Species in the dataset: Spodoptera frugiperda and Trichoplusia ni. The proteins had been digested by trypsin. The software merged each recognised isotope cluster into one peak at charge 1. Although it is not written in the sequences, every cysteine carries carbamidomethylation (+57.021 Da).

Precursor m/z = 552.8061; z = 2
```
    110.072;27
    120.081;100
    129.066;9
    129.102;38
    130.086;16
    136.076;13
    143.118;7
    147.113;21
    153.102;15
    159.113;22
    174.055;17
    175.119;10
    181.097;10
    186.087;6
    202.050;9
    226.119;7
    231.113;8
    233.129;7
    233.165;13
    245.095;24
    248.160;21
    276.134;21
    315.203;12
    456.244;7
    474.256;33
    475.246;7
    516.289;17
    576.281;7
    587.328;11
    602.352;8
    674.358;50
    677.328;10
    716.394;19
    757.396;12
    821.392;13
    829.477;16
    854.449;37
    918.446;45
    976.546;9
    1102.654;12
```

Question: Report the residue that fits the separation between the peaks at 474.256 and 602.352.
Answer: The spacing comes out at 128.096. That corresponds to lysine (K), residue mass 128.095.

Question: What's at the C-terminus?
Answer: Lysine [K].

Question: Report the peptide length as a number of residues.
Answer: Peptide length = 10 residues.

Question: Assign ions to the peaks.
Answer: 147.113 y1 | 248.160 y2 | 474.256 y4 | 602.352 y5 | 716.394 y6 | 829.477 y7 | 976.546 y8 | 129.066 b2 | 276.134 b3 | 129.102 y1-H2O | 130.086 y1-NH3 | 456.244 y4-H2O | 120.081 immonium F

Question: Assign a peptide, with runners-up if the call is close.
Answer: GAFLNKPETK (99%)